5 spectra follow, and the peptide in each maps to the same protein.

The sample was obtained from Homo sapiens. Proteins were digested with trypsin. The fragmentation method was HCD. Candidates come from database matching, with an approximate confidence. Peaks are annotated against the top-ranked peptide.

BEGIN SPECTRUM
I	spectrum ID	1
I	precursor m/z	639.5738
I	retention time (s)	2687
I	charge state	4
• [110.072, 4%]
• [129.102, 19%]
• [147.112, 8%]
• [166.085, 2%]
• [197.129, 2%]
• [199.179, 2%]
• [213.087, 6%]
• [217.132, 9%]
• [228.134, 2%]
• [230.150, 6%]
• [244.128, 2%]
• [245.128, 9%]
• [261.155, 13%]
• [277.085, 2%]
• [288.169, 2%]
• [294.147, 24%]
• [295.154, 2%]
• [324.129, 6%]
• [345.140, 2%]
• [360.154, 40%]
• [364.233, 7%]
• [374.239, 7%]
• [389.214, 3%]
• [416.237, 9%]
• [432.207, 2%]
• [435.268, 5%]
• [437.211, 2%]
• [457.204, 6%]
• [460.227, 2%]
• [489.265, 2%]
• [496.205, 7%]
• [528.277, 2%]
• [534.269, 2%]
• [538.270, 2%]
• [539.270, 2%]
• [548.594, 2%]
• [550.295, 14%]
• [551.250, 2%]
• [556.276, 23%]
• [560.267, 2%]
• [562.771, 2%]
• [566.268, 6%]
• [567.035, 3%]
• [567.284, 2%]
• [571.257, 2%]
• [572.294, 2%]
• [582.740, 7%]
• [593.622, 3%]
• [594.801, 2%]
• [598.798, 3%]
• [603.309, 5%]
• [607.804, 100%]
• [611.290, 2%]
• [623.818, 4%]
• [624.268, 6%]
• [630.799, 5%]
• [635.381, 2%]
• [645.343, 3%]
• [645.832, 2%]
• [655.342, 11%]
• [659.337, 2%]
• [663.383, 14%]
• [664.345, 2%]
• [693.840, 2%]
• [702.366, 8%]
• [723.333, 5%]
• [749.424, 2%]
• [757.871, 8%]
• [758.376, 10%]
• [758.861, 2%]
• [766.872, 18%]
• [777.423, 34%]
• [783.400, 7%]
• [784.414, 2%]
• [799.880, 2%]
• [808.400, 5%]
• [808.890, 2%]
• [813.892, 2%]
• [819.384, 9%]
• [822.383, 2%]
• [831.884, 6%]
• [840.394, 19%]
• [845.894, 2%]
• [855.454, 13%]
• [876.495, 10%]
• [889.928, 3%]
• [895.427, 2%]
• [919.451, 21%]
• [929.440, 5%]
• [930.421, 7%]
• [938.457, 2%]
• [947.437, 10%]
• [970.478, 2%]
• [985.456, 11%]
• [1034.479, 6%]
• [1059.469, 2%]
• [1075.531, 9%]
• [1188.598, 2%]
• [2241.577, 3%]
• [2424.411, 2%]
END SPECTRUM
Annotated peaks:
147.112: y1
261.155: y2
374.239: y3
489.265: y4
603.309: y5
819.384: y7
947.437: y8
1075.531: y9
538.270: y9²⁺
645.343: y11²⁺
702.366: y12²⁺
766.872: y13²⁺
840.394: y14²⁺
889.928: y15²⁺
593.622: y15³⁺
364.233: b3
435.268: b4
550.295: b5
663.383: b6
777.423: b7
389.214: b7²⁺
876.495: b8
129.102: y1-H2O
244.128: y2-NH3
929.440: y8-H2O
930.421: y8-NH3
693.840: y12-NH3²⁺
757.871: y13-H2O²⁺
758.376: y13-NH3²⁺
808.400: y14-CH4SO²⁺
831.884: y14-NH3²⁺
199.179: a2
635.381: a6
749.424: a7
324.129: internal-HAD
345.140: internal-ENT
437.211: internal-IHAD
457.204: internal-NDLN
110.072: imm. H
Putative peptide: LIHADINVM(+15.99)ENTIKQSENDLNK
Reliability: confident, 99%
Close rivals: none in contention

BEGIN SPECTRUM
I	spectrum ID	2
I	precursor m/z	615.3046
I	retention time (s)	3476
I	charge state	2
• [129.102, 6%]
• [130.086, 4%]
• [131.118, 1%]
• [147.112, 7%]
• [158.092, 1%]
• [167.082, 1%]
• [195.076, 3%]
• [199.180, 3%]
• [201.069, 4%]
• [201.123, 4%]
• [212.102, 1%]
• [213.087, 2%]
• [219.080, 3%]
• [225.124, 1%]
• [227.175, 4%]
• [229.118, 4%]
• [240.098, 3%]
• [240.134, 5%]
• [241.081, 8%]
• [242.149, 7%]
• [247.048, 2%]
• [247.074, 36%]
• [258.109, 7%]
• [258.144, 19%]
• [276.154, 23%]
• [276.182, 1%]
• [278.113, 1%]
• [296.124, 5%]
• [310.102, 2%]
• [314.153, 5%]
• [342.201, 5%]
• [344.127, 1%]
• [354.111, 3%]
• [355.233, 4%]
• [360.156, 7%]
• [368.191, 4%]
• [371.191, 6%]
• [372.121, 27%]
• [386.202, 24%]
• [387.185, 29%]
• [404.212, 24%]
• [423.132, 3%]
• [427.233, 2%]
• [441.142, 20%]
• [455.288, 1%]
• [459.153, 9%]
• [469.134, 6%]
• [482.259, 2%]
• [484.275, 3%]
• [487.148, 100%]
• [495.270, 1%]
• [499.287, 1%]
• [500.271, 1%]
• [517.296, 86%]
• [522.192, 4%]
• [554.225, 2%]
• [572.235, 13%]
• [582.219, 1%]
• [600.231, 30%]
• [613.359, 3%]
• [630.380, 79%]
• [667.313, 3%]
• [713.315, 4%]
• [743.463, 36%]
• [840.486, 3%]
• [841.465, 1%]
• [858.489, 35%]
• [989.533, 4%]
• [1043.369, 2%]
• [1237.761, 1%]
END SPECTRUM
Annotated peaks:
147.112: y1
276.154: y2
404.212: y3
517.296: y4
630.380: y5
743.463: y6
858.489: y7
989.533: y8
495.270: y8²⁺
241.081: b2
372.121: b3
487.148: b4
600.231: b5
713.315: b6
129.102: y1-H2O
130.086: y1-NH3
258.144: y2-H2O
386.202: y3-H2O
387.185: y3-NH3
499.287: y4-H2O
500.271: y4-NH3
613.359: y5-NH3
840.486: y7-H2O
841.465: y7-NH3
354.111: b3-H2O
469.134: b4-H2O
582.219: b5-H2O
213.087: a2
344.127: a3
459.153: a4
572.235: a5
199.180: internal-LL-CO
201.123: internal-DL-CO
219.080: internal-MD-CO
227.175: internal-LL
229.118: internal-DL
240.098: internal-QE-H2O
242.149: internal-LQ
247.074: internal-MD
258.109: internal-QE
342.201: internal-DLL
355.233: internal-LLQ
360.156: internal-MDL
371.191: internal-LQE
455.288: internal-DLLL
484.275: internal-LLQE
Putative peptide: (-17.03)-QEMDLLLQEK
Reliability: confident, 99%
Close rivals: none in contention

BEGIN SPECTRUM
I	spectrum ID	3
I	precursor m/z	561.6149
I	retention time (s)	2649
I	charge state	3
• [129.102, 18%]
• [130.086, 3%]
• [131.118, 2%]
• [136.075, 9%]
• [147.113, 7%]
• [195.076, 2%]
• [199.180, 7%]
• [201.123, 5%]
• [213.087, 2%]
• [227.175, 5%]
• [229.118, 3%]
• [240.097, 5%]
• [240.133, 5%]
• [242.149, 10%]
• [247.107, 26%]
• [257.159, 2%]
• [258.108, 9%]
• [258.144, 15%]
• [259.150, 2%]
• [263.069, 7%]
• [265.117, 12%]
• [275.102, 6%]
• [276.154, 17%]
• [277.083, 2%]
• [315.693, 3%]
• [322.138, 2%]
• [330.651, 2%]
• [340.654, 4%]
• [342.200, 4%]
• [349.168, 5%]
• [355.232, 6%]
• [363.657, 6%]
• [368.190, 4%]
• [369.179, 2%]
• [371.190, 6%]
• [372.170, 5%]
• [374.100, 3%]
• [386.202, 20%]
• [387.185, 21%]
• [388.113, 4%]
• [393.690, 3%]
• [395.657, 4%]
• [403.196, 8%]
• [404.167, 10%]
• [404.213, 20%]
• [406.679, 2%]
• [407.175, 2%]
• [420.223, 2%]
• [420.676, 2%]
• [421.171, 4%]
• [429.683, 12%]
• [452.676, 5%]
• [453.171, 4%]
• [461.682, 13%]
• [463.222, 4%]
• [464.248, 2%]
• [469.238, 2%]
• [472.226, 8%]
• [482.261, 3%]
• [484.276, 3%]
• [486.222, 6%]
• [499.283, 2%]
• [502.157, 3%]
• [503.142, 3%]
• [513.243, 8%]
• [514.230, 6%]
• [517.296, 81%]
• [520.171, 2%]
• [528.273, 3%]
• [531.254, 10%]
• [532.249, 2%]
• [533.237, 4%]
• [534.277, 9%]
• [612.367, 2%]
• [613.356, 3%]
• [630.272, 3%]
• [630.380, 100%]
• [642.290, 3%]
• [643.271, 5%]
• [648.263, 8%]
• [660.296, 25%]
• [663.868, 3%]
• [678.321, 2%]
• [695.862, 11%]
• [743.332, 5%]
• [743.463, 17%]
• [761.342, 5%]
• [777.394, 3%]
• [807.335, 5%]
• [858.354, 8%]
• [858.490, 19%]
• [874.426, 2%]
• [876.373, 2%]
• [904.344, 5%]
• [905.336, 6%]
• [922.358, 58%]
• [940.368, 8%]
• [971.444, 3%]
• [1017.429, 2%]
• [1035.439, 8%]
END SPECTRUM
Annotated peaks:
147.113: y1
276.154: y2
404.213: y3
517.296: y4
259.150: y4²⁺
630.380: y5
315.693: y5²⁺
743.463: y6
858.490: y7
695.862: y11²⁺
464.248: y11³⁺
777.394: y12²⁺
940.368: b7
129.102: y1-H2O
130.086: y1-NH3
258.144: y2-H2O
386.202: y3-H2O
387.185: y3-NH3
499.283: y4-H2O
612.367: y5-H2O
613.356: y5-NH3
663.868: y11-CH4SO²⁺
275.102: b2-H2O
403.196: b3-H2O
531.254: b4-H2O
660.296: b5-H2O
330.651: b5-H2O²⁺
761.342: b6-CH4SO
807.335: b6-H2O
404.167: b6-H2O²⁺
876.373: b7-CH4SO
922.358: b7-H2O
461.682: b7-H2O²⁺
1035.439: b8-H2O
265.117: a2
199.180: internal-LL-CO
201.123: internal-DL-CO
227.175: internal-LL
229.118: internal-DL
240.097: internal-QE-H2O
242.149: internal-LQ
257.159: internal-KQ
258.108: internal-QE
263.069: internal-M(+15.99)D
277.083: internal-EM(+15.99)
342.200: internal-DLL
355.232: internal-LLQ
371.190: internal-LQE
420.223: internal-YKQ
484.276: internal-LLQE
520.171: internal-QEM(+15.99)D
533.237: internal-KQEM(+15.99)
136.075: imm. Y
Putative peptide: EYKQEM(+15.99)DLLLQEK
Reliability: confident, 99%
Close rivals: none in contention

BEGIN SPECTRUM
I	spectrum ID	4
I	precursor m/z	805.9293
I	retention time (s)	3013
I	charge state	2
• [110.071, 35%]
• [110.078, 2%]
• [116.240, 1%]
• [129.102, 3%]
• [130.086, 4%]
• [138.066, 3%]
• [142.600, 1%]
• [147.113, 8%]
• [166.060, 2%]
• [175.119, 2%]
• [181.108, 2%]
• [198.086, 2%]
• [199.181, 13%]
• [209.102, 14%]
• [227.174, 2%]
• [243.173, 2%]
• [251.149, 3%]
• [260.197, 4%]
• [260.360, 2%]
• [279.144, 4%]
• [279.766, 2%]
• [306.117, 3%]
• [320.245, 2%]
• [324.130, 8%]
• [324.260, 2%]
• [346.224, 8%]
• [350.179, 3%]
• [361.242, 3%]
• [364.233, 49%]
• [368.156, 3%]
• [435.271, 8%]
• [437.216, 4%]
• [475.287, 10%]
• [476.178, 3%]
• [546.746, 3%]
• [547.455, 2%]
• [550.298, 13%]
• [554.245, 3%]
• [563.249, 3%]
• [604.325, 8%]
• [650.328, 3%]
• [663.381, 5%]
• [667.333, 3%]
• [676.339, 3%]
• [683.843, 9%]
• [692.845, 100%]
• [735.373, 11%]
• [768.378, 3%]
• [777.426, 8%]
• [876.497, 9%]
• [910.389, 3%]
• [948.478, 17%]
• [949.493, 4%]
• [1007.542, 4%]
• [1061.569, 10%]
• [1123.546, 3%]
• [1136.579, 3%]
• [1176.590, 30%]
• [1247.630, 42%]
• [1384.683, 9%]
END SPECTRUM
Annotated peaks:
147.113: y1
260.197: y2
361.242: y3
475.287: y4
604.325: y5
735.373: y6
948.478: y8
1061.569: y9
1176.590: y10
1247.630: y11
1384.683: y12
692.845: y12²⁺
227.174: b2
364.233: b3
435.271: b4
550.298: b5
663.381: b6
777.426: b7
876.497: b8
1007.542: b9
1136.579: b10
676.339: b12²⁺
129.102: y1-H2O
130.086: y1-NH3
243.173: y2-NH3
683.843: y12-H2O²⁺
346.224: b3-H2O
667.333: b12-H2O²⁺
199.181: a2
181.108: internal-HA-CO
209.102: internal-HA
251.149: internal-IH
324.130: internal-HAD
437.216: internal-IHAD
476.178: internal-MENT
110.071: imm. H
Putative peptide: LIHADINVMENTIK
Reliability: confident, 99%
Close rivals: none in contention

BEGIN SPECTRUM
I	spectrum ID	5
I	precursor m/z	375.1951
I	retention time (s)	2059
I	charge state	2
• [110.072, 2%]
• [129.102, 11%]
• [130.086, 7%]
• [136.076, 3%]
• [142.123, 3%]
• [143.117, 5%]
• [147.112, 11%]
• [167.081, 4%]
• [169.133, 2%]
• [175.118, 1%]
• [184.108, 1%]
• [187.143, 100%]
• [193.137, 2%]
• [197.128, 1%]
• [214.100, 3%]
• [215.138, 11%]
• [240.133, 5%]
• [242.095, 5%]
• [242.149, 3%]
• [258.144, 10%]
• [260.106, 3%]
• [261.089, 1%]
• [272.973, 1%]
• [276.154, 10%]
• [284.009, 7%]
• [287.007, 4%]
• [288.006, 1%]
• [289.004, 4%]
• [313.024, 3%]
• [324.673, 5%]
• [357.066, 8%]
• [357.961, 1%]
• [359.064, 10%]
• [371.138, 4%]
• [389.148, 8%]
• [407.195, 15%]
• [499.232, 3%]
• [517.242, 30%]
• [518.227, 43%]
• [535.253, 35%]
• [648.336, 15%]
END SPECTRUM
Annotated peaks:
147.112: y1
276.154: y2
407.195: y3
535.253: y4
648.336: y5
324.673: y5²⁺
215.138: b2
129.102: y1-H2O
130.086: y1-NH3
258.144: y2-H2O
517.242: y4-H2O
518.227: y4-NH3
197.128: b2-H2O
187.143: a2
242.149: internal-LQ
260.106: internal-QM
261.089: internal-ME
371.138: internal-QME-H2O
389.148: internal-QME
Putative peptide: TLQMEK
Reliability: confident, 99%
Close rivals: none in contention

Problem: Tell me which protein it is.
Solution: Zinc finger C4H2 domain-containing protein (ZC4H2, Q9NQZ6).

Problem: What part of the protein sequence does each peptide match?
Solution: TLQMEK (21-26), EYKQEMDLLLQEK (47-59), QEMDLLLQEK (50-59), LIHADINVMENTIK (68-81), LIHADINVMENTIKQSENDLNK (68-89).

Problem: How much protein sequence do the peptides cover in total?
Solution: That is 41 of 224 residues, so 18%.